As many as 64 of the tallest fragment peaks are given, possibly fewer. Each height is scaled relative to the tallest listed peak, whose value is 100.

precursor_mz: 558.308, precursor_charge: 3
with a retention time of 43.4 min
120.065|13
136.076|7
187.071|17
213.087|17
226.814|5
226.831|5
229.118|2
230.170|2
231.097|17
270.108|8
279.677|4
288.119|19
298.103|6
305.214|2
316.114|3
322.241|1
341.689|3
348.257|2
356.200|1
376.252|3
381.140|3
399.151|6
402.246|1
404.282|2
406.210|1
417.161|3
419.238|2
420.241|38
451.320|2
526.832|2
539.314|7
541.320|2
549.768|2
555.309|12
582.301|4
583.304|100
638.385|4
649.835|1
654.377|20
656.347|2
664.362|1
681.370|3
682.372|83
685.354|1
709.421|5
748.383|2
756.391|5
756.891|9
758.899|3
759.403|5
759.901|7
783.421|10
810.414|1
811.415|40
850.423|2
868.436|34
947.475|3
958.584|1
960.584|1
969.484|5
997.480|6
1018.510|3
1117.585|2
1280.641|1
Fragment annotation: 783.421 = y6-18, 539.314 = b2, 136.076 = imm(Y), 709.421 = b4, 279.677 = y4^2, 638.385 = b3, 376.252 = b1, 947.475 = y7-17, 1018.510 = y8-17, 656.347 = y5-17, 541.320 = y4-17, 348.257 = a1, 305.214 = intact tag, 1117.585 = y9-17, 1280.641 = y10-17
Potential peptides:
- (tmtpro)-AYVAYQDQVRR: 90%
Mods: a TMTpro tag on the N-terminus | Chemical formula: C68[13C]7H118N20[15N]2O21 | Calculated monoisotopic mass: 1671.9017 Da | Measured neutral mass: 1671.902 Da | Residues the ladder does not order: Y5-D7, Q8-R11

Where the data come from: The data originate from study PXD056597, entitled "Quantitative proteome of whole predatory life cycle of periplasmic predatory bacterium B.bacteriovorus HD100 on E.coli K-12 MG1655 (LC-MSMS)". Sample from Bdellovibrio bacteriovorus HD100. The sample: strain: HD100 and K-12 MG1655; material: cell pellet; genotype: wild type; medium: Ca/HEPES buffer. The protein sample was treated with trypsin for digestion. Instrument = Orbitrap Fusion Lumos.